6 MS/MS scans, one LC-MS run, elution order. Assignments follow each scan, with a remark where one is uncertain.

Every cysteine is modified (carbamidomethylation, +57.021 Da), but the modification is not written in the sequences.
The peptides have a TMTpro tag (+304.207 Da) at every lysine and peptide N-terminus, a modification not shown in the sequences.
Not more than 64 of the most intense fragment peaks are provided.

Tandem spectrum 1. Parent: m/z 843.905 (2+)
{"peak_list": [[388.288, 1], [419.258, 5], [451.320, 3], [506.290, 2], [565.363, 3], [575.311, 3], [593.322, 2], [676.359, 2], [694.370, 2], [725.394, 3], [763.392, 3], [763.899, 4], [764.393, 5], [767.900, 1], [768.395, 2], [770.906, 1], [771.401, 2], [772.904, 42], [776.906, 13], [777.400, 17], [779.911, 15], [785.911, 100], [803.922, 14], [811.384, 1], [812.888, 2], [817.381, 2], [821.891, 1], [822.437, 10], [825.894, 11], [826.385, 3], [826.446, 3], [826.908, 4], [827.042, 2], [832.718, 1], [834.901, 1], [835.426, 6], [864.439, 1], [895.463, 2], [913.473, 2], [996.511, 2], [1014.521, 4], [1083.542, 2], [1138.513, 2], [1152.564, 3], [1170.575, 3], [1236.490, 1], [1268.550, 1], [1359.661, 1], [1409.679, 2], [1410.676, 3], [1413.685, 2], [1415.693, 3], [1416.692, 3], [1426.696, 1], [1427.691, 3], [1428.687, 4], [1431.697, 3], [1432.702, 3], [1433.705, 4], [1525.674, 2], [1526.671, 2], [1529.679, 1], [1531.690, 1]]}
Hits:
1. NSSTS[+79.9663]TCNK, tentative
2. NSS[+79.9663]TSTCNK, doubtful
3. NSST[+79.9663]STCNK, doubtful
The doubt is over which residue is modified.
Assignments (best match): 419.258: b1, 451.320: y1, 506.290: b2, 565.363: y2, 575.311: b3-H2O, 593.322: b3, 676.359: b4-H2O, 694.370: b4, 725.394: y3, 763.392: b5-H3PO4, 826.446: y4, 834.901: precursor-H2O(2+), 864.439: b6-H3PO4, 895.463: y5-H3PO4, 996.511: y6-H3PO4, 1083.542: y7-H3PO4, 1138.513: b8-H3PO4, 1170.575: y8-H3PO4, 1236.490: b8, 1268.550: y8

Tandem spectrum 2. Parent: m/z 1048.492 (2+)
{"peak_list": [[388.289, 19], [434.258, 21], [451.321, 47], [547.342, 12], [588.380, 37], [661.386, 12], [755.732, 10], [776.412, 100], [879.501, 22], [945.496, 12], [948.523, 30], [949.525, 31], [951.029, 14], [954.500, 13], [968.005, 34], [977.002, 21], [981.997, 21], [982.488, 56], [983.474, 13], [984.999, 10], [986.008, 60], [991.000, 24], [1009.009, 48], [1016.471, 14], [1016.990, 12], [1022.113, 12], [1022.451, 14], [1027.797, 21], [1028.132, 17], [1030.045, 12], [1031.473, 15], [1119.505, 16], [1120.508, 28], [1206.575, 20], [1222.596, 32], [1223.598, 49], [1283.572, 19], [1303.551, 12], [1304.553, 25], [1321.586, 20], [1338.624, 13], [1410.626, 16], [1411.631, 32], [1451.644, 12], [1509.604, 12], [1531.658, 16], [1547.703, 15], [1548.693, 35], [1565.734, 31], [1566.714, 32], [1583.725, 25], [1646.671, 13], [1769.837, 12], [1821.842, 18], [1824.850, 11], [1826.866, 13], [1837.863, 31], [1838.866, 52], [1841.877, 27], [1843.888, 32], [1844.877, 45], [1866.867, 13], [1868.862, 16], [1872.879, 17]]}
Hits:
1. ELNDCNS[+79.9663]YQHK, confident
Molecular formula: C73[13C]14H137N20[15N]4O31PS | Monoisotopic mass: 2094.9691 Da | Explained intensity: 26% | Backbone bonds with an ion: 7 of 10
Assignments: 434.258: b1, 451.321: y1, 547.342: b2, 588.380: y2, 661.386: b3, 776.412: b4, 879.501: y4, 948.523: y5-H3PO4, 949.525: y5-H3PO4 13C, 1119.505: b7-H3PO4, 1222.596: y7-H3PO4, 1303.551: y7-NH3, 1410.626: b9-H3PO4, 1547.703: b10-H3PO4

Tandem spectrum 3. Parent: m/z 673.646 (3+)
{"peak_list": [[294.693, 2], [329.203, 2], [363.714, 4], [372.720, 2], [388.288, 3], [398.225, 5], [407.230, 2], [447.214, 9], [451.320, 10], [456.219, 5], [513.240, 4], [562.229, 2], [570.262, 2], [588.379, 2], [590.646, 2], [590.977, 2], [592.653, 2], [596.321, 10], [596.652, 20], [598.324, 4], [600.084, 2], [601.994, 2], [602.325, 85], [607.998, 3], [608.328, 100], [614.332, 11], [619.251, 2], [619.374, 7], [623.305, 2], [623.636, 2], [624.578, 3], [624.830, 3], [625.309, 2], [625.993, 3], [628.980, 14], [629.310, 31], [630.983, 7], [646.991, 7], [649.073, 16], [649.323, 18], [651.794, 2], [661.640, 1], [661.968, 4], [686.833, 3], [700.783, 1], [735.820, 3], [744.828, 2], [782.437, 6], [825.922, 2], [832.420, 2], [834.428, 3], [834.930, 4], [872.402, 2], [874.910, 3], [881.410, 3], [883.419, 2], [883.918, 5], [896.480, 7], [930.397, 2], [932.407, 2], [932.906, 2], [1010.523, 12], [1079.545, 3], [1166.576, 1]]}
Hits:
1. SNIYNNS[+79.9663]SS[+79.9663]HK, leaning
2. SNIYNNSS[+79.9663]S[+79.9663]HK, doubtful
The doubt is over which residue is modified.
Assignments (best match): 294.693: y2(2+), 329.203: y3-H3PO4(2+), 372.720: y4-H3PO4(2+), 451.320: y1, 456.219: y5-H3PO4(2+), 513.240: y6-H3PO4(2+), 562.229: y6(2+), 570.262: y7-H3PO4(2+), 588.379: y2, 619.251: y7(2+), 619.374: b3, 651.794: y8-H3PO4(2+), 700.783: y8(2+), 735.820: b10-H3PO4(2+), 782.437: b4, 896.480: b5, 1010.523: b6, 1079.545: b7-H3PO4, 1166.576: b8-H3PO4

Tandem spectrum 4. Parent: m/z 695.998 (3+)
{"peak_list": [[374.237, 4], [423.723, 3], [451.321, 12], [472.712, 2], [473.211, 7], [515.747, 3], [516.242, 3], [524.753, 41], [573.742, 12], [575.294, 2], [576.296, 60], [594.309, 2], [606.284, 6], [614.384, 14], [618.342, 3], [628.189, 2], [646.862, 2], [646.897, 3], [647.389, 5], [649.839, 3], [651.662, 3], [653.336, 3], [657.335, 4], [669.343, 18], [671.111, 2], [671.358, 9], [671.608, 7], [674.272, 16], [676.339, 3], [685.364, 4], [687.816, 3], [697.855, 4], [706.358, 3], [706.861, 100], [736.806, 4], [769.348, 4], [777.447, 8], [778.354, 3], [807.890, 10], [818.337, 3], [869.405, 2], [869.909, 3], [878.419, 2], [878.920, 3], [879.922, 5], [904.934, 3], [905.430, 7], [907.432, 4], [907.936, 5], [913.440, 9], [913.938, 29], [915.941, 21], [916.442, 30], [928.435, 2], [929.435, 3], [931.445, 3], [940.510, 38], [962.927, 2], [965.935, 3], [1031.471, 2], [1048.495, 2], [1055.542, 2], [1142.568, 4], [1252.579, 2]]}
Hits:
1. S[+79.9663]SDNRSDYYYK, confident
Molecular formula: C76[13C]14H135N18[15N]4O32P | Monoisotopic mass: 2084.9701 Da | Explained intensity: 62% | Backbone bonds with an ion: 9 of 10
Assignments: 423.723: b5-H3PO4(2+), 451.321: y1, 472.712: b5(2+), 473.211: int(SDNR), 524.753: b7-H3PO4(2+), 573.742: b7(2+), 576.296: b3-H3PO4, 606.284: b8-H3PO4(2+), 614.384: y2, 649.839: y7(2+), 674.272: b3, 687.816: b9-H3PO4(2+), 697.855: y8-H2O(2+), 706.861: y8(2+), 736.806: b9(2+), 769.348: b10-H3PO4(2+), 777.447: y3, 807.890: y10(2+), 818.337: b10(2+), 940.510: y4, 1048.495: b7-H3PO4, 1055.542: y5, 1142.568: y6

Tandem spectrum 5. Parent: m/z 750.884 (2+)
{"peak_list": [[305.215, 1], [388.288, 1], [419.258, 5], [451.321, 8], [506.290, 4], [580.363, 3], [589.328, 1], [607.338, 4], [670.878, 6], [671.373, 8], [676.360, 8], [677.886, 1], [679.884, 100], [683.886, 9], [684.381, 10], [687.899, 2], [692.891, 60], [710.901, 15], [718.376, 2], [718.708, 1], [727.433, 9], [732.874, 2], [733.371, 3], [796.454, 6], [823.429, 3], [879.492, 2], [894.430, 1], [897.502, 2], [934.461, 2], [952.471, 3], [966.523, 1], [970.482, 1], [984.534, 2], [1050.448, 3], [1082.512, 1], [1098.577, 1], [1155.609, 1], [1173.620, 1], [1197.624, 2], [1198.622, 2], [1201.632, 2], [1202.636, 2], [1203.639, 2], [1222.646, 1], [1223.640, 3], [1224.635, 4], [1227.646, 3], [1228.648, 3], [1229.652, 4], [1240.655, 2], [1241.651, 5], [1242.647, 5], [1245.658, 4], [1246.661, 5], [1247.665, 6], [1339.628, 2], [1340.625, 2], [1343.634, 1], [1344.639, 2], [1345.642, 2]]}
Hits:
1. NSTS[+79.9663]FEK, confident
Molecular formula: C50[13C]14H104N11[15N]4O23P | Monoisotopic mass: 1499.7518 Da | Explained intensity: 18% | Backbone bonds with an ion: 6 of 6
Assignments: 305.215: whole tag, 419.258: b1, 451.321: y1, 506.290: b2, 580.363: y2, 589.328: b3-H2O, 607.338: b3, 676.360: b4-H3PO4, 727.433: y3, 796.454: y4-H3PO4, 823.429: b5-H3PO4, 894.430: y4, 897.502: y5-H3PO4, 952.471: b6-H3PO4, 984.534: y6-H3PO4, 1050.448: b6, 1082.512: y6

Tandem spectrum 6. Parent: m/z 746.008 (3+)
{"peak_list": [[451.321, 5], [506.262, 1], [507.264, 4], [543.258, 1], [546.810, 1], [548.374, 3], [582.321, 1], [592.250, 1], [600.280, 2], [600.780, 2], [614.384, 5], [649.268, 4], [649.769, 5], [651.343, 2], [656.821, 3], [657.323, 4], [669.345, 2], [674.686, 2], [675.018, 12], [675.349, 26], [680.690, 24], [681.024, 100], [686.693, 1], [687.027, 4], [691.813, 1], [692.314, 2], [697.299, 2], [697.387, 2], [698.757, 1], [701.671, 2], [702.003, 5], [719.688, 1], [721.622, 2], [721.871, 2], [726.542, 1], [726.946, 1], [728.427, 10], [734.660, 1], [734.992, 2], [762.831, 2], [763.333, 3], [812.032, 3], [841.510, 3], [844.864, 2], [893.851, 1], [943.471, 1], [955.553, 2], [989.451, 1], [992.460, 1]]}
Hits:
1. NYS[+79.9663]NNS[+79.9663]HNINYK, fairly confident
Molecular formula: C78[13C]14H142N22[15N]4O34P2 | Monoisotopic mass: 2235.0008 Da | Explained intensity: 16% | Backbone bonds with an ion: 7 of 11
Assignments: 451.321: y1, 546.810: y6(2+), 582.321: b2, 592.250: b7-H3PO4(2+), 614.384: y2, 649.268: b8-H3PO4(2+), 649.769: b8-H3PO4(2+) 13C, 651.343: b3-H3PO4, 728.427: y3, 762.831: b10-H3PO4(2+), 763.333: b10-H3PO4(2+) 13C, 841.510: y4, 955.553: y5

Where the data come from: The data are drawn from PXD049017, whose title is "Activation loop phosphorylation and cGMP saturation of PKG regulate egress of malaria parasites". Source species: Plasmodium falciparum 3D7. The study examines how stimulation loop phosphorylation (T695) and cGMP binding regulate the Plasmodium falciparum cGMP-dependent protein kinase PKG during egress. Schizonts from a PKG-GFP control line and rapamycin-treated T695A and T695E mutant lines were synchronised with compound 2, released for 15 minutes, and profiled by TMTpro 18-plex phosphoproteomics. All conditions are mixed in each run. The sample: strain: 3D7; material: schizonts; treatment: compound 2 for 2 h then washout for 15 min; extract: phosphopeptides (SMOAC TiO2 and Fe-NTA), high pH reversed-phase fraction; tmt mix: PKG-GFP control, pkg T695A and pkg T695E lines (rapamycin treated), 3 biological x 2 technical replicates; fraction: 4. The digesting enzyme was trypsin. Instrument: Orbitrap Eclipse, CID.